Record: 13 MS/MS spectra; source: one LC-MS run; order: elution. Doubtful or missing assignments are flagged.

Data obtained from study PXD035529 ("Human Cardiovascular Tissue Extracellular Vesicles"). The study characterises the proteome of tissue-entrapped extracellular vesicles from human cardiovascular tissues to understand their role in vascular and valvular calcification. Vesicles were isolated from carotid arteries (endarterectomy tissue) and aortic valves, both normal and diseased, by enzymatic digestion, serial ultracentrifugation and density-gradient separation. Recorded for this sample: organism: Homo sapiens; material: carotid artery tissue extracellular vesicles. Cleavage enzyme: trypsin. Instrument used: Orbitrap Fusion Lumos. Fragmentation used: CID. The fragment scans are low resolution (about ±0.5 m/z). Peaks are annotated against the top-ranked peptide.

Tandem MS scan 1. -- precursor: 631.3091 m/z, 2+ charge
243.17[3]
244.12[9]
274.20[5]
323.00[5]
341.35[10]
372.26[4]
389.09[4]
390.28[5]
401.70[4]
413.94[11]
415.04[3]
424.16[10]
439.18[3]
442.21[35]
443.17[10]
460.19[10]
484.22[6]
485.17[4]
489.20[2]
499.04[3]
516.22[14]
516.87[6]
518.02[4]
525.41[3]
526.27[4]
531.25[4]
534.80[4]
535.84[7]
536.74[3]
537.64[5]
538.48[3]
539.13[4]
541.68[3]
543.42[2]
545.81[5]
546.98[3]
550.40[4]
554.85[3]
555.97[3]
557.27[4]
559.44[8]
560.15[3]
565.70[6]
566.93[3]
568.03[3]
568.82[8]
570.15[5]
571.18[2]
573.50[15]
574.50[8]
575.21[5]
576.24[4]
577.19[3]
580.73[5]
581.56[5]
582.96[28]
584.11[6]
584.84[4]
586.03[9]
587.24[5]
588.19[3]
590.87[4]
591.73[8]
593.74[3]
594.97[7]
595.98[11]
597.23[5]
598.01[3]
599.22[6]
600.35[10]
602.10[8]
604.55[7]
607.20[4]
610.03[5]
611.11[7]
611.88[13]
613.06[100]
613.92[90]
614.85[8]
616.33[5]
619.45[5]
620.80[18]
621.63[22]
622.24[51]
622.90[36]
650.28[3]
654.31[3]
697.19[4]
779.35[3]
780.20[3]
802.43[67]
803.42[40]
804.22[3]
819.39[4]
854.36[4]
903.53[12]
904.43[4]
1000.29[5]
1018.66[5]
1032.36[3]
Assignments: y(2) = 244.12, y(3) = 372.26, y(7) = 802.43, y(8) = 903.53, y(9)++ = 516.22, b(4) = 460.19, b(7) = 819.39, b(3)-H2O = 341.35, b(4)-H2O = 442.21, b(6)-H2O = 654.31, precursor-H2O++ = 622.24, y(7) isotope = 803.42, y(8) isotope = 904.43
Proposed sequence: ETQTP[Oxidation]VM[Oxidation]AQPK, more likely than not
Neutral mass: 1260.604 Da

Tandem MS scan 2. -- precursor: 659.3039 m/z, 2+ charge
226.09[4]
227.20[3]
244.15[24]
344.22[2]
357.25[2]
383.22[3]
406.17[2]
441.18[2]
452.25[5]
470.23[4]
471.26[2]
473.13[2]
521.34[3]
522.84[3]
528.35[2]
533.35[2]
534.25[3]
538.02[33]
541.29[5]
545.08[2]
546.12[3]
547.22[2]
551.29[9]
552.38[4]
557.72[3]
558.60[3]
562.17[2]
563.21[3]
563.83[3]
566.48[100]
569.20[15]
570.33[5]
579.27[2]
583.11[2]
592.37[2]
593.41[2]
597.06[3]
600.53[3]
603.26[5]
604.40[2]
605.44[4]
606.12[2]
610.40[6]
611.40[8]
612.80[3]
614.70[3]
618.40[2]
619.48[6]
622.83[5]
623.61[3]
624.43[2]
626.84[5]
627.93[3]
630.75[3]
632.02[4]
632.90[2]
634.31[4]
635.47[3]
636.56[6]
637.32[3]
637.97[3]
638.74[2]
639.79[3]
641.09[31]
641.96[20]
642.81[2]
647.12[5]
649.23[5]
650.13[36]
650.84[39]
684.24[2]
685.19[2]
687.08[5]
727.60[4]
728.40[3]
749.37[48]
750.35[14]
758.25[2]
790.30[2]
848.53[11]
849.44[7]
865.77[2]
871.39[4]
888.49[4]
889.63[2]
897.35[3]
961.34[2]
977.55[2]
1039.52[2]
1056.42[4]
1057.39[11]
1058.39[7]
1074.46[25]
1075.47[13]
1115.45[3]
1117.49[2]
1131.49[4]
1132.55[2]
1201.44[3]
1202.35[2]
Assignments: y(3) = 357.25, y(4) = 471.26, y(5) = 634.31, y(6) = 749.37, y(7) = 848.53, y(8) = 977.55, y(9)++ = 538.02, y(10) = 1131.49, y(10)++ = 566.48, b(5) = 470.23, b(6) = 569.20, b(7) = 684.24, b(9) = 961.34, b(5)-H2O = 452.25, b(6)-H2O = 551.29, b(10)-H2O = 1056.42, b(10)-NH3 = 1057.39, a(6) = 541.29, b(3) or y(2) = 244.15, b(10) or y(9) = 1074.46, precursor-H2O++ = 650.13, b(6)-H2O isotope = 552.38, b(6) isotope = 570.33, y(6) isotope = 750.35, y(7) isotope = 849.44, b(10)-NH3 isotope = 1058.39, y(10) isotope = 1132.55
Proposed sequence: GEGPEVDM[Dioxidation]NLPK, highly likely
Mass error: +1.1 ppm
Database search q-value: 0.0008
Protein match: Neuroblast differentiation-associated protein AHNAK (AHNAK, Q09666)
Neutral mass: 1316.593 Da

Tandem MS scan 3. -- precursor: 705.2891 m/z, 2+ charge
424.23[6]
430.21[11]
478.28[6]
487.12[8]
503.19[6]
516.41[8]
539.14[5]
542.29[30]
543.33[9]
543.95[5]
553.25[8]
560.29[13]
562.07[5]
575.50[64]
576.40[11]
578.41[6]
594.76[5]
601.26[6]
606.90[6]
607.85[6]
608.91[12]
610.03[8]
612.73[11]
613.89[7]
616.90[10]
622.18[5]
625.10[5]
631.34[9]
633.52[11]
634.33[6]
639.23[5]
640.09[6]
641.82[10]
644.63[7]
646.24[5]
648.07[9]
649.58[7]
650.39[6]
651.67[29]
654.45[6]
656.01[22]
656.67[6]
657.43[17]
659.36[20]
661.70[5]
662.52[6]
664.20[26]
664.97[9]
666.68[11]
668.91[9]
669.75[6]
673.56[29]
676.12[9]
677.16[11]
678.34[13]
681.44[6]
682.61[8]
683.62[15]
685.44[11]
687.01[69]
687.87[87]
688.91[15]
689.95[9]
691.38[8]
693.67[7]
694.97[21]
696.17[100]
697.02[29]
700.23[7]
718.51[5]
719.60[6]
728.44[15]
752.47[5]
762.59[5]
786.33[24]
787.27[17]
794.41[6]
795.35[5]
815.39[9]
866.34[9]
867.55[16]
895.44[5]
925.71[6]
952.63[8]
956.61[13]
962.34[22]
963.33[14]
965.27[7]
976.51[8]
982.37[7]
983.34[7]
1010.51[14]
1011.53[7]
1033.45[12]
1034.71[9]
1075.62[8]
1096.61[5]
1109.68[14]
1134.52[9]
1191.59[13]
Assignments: y(3) = 424.23, y(4) = 553.25, y(5) = 700.23, y(6) = 815.39, y(7) = 962.34, y(8) = 1033.45, y(9) = 1134.52, y(10) = 1191.59, b(5)-H2O = 430.21, precursor-H2O++ = 696.17, y(7) isotope = 963.33
Proposed sequence: M[Oxidation]AGTAFDFENM[Dioxidation]K, more likely than not
Neutral mass: 1408.564 Da

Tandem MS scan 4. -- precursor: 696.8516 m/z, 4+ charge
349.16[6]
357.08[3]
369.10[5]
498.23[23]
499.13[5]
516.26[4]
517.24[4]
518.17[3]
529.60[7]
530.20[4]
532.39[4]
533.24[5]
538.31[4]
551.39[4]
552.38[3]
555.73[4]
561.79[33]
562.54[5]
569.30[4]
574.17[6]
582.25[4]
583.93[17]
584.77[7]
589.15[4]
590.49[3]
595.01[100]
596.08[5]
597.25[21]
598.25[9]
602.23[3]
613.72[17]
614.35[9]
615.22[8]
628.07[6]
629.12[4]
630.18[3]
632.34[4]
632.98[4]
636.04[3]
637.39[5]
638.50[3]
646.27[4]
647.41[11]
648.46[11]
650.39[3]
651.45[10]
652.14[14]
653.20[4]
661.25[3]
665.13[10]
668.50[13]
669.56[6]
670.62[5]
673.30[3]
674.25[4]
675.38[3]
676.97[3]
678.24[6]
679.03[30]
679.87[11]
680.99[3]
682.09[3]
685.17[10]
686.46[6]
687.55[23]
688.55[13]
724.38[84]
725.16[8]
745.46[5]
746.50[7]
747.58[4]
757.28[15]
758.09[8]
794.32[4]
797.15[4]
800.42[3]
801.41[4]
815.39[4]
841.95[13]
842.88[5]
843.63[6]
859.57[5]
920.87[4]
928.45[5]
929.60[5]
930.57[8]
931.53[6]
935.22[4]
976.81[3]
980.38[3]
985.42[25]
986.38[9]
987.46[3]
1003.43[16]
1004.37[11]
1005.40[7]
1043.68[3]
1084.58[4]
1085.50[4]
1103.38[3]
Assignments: -
Proposed sequence: no reliable match
Neutral mass: 2783.377 Da

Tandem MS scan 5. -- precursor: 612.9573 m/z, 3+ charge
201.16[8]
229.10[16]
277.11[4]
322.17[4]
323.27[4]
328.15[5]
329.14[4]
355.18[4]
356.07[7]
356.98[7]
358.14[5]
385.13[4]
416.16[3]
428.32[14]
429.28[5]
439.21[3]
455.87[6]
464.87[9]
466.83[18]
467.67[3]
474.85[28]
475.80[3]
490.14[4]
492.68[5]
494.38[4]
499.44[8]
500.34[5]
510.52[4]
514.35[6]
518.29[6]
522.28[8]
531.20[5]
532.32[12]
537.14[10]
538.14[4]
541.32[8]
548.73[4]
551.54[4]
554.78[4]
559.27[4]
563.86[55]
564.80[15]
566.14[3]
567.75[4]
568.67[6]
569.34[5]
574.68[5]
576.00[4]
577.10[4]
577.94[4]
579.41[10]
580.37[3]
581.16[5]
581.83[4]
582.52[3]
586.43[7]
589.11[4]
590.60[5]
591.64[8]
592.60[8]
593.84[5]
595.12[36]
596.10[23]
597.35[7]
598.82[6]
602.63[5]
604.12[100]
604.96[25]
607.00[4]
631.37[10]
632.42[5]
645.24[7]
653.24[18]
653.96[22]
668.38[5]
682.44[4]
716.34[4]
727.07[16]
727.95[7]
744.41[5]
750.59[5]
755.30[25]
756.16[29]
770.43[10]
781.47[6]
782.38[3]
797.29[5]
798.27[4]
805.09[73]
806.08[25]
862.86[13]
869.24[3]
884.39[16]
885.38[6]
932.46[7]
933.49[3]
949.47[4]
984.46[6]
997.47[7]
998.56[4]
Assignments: y(2) = 322.17, y(8)++ = 464.87, y(10)++ = 604.12, y(11)++ = 653.24, y(12)++ = 727.07, y(13)++ = 755.30, y(14)++ = 805.09, y(14)+++ = 537.14, y(15)++ = 862.86, b(2) = 229.10, b(3) = 328.15, b(5) = 532.32, b(6) = 631.37, a(2) = 201.16, b(6) isotope = 632.42
Proposed sequence: IDVGFVYDEP[Oxidation]GHAVM[Oxidation]R, about even; else IDVGFVYDEPGH[Oxidation]AVM[Oxidation]R, less likely
The fragments leave the site open.
Neutral mass: 1835.850 Da

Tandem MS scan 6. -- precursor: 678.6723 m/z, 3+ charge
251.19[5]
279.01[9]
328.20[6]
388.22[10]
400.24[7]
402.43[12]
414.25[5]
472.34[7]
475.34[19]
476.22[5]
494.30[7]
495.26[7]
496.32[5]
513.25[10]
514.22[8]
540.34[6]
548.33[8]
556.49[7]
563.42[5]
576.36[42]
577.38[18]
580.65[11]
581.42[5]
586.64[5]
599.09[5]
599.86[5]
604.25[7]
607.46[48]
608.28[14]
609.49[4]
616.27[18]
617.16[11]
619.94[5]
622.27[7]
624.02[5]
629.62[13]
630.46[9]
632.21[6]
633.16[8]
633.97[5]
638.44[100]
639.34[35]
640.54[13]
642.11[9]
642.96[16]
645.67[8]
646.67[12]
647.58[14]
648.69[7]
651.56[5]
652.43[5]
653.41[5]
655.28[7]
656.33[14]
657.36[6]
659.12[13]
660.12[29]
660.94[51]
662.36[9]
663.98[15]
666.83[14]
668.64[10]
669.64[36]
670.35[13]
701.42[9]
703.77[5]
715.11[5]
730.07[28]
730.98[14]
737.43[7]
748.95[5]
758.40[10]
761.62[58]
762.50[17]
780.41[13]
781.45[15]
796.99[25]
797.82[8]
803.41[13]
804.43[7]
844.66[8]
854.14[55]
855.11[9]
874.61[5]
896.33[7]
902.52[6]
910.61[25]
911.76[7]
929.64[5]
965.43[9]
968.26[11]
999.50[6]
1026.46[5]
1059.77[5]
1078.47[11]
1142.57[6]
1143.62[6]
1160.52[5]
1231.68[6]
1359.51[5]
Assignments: -
Proposed sequence: no peptide assigned
Neutral mass: 2032.995 Da

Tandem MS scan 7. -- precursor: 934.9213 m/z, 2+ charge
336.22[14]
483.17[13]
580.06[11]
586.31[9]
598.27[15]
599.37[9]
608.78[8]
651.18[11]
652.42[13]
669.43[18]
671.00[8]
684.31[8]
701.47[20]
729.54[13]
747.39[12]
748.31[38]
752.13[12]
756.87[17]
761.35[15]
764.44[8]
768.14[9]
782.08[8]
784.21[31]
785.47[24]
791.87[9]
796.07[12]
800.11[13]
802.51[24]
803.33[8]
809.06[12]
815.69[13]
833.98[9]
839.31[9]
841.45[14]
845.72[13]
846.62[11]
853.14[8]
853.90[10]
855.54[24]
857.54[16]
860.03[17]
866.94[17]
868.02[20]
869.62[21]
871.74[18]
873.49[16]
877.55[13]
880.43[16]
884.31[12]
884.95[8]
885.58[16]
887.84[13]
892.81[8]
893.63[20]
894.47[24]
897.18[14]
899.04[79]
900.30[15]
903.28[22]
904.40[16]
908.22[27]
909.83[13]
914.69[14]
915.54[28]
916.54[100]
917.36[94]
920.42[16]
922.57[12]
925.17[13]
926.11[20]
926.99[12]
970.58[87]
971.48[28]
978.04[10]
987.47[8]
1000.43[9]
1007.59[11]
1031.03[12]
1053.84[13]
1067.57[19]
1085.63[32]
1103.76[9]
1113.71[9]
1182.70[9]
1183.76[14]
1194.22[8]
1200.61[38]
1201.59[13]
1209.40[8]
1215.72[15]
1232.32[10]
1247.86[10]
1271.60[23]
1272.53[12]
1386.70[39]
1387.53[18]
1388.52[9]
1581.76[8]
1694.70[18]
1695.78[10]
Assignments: y(5) = 586.31, y(6) = 701.47, y(7) = 802.51, y(8) = 873.49, y(9) = 970.58, y(10) = 1085.63, y(11) = 1200.61, y(12) = 1271.60, y(13) = 1386.70, b(3) = 336.22, b(4) = 483.17, b(5) = 598.27, b(6) = 669.43, b(7) = 784.21, b(15) = 1581.76, b(16) = 1694.70, y(7)-NH3 = 785.47, y(8)-H2O = 855.54, y(10)-H2O or b(10) = 1067.57, precursor-H2O++ = 926.11, y(7) isotope = 803.33, y(9) isotope = 971.48, y(11) isotope = 1201.59, y(12) isotope = 1272.53, y(13) isotope = 1387.53, b(16) isotope = 1695.78
Proposed sequence: M[Dioxidation]TAFDADDPATDNALLR, highly likely
Mass error: +1.2 ppm
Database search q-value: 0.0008
Protein match: Cadherin-13 (CDH13, P55290)
Neutral mass: 1867.828 Da

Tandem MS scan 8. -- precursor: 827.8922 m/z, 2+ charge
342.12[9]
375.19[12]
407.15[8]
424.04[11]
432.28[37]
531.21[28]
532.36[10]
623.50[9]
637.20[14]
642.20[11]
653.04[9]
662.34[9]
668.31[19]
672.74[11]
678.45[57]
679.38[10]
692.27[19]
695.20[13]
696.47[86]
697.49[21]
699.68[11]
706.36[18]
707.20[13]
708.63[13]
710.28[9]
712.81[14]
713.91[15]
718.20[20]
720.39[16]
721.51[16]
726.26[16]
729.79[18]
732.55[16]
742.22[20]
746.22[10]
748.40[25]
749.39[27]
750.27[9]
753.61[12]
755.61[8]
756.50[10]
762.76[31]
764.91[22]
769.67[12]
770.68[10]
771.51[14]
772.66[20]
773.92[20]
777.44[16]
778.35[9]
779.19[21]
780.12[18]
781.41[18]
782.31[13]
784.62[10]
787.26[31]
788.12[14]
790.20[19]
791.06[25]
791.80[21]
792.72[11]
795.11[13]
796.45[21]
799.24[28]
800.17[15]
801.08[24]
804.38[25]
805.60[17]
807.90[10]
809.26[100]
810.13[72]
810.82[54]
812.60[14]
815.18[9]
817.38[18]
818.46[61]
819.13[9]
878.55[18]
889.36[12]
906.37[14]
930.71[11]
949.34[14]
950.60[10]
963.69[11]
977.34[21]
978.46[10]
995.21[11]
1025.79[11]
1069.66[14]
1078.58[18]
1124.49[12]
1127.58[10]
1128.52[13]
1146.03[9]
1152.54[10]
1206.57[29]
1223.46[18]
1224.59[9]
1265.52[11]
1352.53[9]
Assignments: y(3) = 375.19, y(4) = 432.28, y(5) = 531.21, y(6) = 678.45, y(7) = 749.39, y(8) = 878.55, y(9) = 949.34, y(10) = 1078.58, y(11) = 1206.57, b(6) = 706.36, b(7) = 777.44, b(8) = 906.37, b(9) = 977.34, b(10) = 1124.49, b(11) = 1223.46, b(8)-NH3 = 889.36, precursor-H2O++ = 818.46, y(5) isotope = 532.36, y(6) isotope = 679.38, y(7) isotope = 750.27, b(7) isotope = 778.35, b(9) isotope = 978.46, b(11) isotope = 1224.59
Proposed sequence: AM[Dioxidation]TLQEAEAFVGAER, highly likely
Mass error: +1.8 ppm
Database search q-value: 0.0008
Protein match: Plexin-B2 (PLXNB2, O15031)
Neutral mass: 1653.770 Da

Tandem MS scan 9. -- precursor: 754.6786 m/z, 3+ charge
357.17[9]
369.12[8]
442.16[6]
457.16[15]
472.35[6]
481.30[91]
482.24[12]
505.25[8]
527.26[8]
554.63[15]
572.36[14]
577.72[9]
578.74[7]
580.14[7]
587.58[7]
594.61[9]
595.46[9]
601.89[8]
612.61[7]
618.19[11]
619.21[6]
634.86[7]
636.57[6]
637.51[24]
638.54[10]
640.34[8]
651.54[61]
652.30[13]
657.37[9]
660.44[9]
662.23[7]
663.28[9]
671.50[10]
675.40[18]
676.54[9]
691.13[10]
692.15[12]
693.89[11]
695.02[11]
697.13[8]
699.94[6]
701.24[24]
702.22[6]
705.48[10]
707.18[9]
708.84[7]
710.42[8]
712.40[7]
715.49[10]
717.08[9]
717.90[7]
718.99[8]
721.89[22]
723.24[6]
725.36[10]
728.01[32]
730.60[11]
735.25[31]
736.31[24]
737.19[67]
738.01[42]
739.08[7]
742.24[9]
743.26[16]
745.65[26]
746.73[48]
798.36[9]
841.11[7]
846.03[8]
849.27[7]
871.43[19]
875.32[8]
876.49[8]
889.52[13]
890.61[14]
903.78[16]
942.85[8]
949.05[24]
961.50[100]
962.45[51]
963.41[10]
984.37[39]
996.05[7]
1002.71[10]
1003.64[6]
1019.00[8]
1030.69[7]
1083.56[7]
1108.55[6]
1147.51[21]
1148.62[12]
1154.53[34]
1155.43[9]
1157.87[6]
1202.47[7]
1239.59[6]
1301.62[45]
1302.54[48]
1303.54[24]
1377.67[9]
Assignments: y(4) = 457.16, y(5) = 572.36, y(6) = 735.25, y(8) = 961.50, y(8)++ = 481.30, y(9) = 1108.55, y(9)++ = 554.63, y(10)++ = 636.57, y(11)++ = 693.89, y(12)++ = 743.26, b(9) = 1154.53, b(9)++ = 577.72, b(10) = 1301.62, b(10)++ = 651.54, b(11)++ = 699.94, b(13)++ = 846.03, b(14)++ = 903.78, y(8) isotope = 962.45, b(9) isotope = 1155.43
Proposed sequence: IM[Oxidation]YSH[Oxidation]LVDYFPEYDGPQR, more likely than not
Neutral mass: 2261.014 Da

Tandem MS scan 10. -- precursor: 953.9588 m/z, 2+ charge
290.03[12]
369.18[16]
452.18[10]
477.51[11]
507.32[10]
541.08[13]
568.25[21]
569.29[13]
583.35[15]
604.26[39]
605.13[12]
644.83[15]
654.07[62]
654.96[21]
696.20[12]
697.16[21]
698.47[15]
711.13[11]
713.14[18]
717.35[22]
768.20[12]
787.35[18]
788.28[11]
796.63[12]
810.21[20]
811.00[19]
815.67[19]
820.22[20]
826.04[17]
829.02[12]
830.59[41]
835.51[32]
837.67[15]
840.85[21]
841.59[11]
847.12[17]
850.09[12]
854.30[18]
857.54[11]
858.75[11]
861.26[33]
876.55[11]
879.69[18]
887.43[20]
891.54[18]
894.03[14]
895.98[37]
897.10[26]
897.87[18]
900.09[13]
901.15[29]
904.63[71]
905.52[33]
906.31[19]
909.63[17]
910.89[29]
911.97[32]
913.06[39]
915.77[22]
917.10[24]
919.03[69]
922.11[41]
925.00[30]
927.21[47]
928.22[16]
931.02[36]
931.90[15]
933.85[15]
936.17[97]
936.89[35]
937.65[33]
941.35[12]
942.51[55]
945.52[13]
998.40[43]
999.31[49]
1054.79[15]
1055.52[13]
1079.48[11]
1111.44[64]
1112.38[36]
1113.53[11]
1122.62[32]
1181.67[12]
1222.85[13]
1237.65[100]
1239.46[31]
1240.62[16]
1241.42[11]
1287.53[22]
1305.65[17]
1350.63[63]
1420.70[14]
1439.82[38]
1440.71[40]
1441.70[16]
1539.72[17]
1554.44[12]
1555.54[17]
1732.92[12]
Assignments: y(2) = 290.03, y(4) = 568.25, y(5) = 697.16, y(6) = 810.21, y(8) = 998.40, y(9) = 1111.44, y(10) = 1239.46, y(12) = 1439.82, y(16)++ = 904.63, b(4) = 369.18, b(9) = 909.63, b(16) = 1732.92, b(9)-H2O = 891.54, b(11)-H2O = 1079.48, y(9) isotope = 1112.38, y(10) isotope = 1240.62, y(12) isotope = 1440.71
Proposed sequence: VPGDVSLQLSTLEM[Dioxidation]DDR, highly likely
Mass error: +2.1 ppm
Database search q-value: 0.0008
Protein match: V-set and immunoglobulin domain-containing protein 4 (VSIG4, Q9Y279)
Neutral mass: 1905.903 Da

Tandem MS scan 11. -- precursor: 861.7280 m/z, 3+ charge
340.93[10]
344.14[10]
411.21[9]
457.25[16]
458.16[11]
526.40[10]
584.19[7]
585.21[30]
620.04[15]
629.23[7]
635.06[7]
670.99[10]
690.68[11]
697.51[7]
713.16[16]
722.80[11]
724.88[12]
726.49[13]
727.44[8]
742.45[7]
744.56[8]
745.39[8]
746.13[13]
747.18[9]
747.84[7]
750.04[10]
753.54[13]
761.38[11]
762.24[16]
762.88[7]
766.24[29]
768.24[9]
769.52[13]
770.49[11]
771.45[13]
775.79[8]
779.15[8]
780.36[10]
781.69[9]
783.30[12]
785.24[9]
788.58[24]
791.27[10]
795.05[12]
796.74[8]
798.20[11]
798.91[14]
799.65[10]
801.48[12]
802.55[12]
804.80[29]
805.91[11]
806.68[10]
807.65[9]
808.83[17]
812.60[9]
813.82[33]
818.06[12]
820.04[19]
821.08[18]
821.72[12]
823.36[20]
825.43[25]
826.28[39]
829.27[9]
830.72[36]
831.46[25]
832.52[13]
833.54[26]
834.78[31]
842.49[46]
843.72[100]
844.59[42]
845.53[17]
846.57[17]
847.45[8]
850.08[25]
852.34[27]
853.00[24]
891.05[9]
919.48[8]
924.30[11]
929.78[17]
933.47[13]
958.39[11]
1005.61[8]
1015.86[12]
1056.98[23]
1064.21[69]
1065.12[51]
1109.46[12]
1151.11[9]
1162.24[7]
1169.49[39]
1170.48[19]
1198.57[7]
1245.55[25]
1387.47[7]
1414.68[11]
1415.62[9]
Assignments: y(6) = 785.24, y(10) = 1169.49, y(13)++ = 780.36, y(19)++ = 1064.21, b(3) = 344.14, b(4) = 457.25, b(8) = 812.60, b(13) = 1414.68, b(15)++ = 813.82, b(16)++ = 842.49, a(7) = 697.51, y(10) isotope = 1170.48, b(13) isotope = 1415.62
Proposed sequence: TLEIPGNSDPNM[Dioxidation]IPDGDFNSYVR, less likely
Neutral mass: 2582.162 Da

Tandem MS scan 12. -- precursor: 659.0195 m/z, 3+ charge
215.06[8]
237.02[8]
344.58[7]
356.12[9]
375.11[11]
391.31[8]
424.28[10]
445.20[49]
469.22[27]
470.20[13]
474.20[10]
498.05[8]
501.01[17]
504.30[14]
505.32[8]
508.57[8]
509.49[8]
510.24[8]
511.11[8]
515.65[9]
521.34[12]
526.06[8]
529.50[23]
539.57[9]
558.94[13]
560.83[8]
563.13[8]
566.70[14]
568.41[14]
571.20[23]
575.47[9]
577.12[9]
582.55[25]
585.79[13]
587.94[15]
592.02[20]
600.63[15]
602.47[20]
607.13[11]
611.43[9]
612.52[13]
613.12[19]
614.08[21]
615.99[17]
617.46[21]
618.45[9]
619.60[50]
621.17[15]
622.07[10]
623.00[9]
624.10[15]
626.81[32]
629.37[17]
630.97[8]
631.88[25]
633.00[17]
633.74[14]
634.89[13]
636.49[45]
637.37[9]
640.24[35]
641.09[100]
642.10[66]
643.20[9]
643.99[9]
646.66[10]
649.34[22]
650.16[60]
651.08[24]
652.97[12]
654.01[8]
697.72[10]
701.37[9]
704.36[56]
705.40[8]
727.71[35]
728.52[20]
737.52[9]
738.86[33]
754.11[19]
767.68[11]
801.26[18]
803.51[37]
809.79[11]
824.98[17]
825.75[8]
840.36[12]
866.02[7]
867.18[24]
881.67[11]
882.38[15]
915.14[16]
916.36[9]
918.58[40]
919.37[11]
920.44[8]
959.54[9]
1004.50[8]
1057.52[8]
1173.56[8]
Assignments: y(4) = 504.30, y(5) = 617.46, y(6) = 704.36, y(7) = 803.51, y(8) = 918.58, y(9)++ = 509.49, y(11)++ = 619.60, y(13)++ = 697.72, y(14)++ = 754.11, y(16)++ = 867.18, b(4) = 469.22, b(5) = 582.55, b(10) = 1057.52, b(12)++ = 636.49, b(15)++ = 801.26, b(17)++ = 915.14, b(14)-H2O++ = 727.71, a(2) = 215.06, y(5) isotope = 618.45, y(6) isotope = 705.40
Proposed sequence: NQLILGVM[Dioxidation]GVDVSLEDIK, highly likely
Mass error: +1.2 ppm
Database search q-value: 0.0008
Protein match: Voltage-dependent calcium channel subunit alpha-2/delta-1 (CACNA2D1, P54289)
Neutral mass: 1974.037 Da

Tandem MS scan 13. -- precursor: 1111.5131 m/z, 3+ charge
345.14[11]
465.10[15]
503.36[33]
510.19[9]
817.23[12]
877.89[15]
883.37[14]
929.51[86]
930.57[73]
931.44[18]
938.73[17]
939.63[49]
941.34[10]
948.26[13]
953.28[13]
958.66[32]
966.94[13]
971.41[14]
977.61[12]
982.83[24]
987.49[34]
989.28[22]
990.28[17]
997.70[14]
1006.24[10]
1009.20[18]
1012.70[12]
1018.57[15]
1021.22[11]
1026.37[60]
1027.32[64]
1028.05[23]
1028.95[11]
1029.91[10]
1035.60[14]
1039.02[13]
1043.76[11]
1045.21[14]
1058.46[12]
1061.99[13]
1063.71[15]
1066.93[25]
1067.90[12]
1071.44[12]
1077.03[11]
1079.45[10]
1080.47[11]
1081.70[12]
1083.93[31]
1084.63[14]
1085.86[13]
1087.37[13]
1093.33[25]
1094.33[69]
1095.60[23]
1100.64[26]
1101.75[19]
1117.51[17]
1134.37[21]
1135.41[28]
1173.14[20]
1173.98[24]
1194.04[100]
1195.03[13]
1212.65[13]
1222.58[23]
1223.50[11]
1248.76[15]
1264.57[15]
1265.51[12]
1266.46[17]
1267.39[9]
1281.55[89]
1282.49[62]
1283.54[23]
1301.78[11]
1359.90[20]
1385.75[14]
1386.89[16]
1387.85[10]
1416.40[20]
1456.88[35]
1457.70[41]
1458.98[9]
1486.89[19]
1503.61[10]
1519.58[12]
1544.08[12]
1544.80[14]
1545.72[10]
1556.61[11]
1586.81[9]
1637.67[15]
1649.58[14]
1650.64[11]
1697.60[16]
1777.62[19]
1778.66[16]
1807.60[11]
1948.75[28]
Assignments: y(3) = 345.14, y(5) = 503.36, y(9) = 1094.33, y(10) = 1222.58, y(11) = 1385.75, y(12) = 1456.88, y(15)++ = 877.89, y(18)++ = 1026.37, y(20)++ = 1173.98, y(22)++ = 1266.46, y(23)++ = 1301.78, b(11) = 987.49, b(12) = 1134.37, b(13) = 1281.55, b(17) = 1649.58, b(18) = 1777.62, b(29)++ = 1544.08, b(12)-NH3 = 1117.51, b(13)-NH3 = 1264.57, y(10) isotope = 1223.50, b(13)-NH3 isotope = 1265.51, b(13) isotope = 1282.49, b(17) isotope = 1650.64, b(18) isotope = 1778.66
Proposed sequence: LSGGDDDAAGQFFPEAAQVAYQM[Dioxidation]WELSAVAR, highly likely
Mass error: +2.5 ppm
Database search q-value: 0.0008
Protein match: Annexin A6 (ANXA6, P08133)
Neutral mass: 3331.517 Da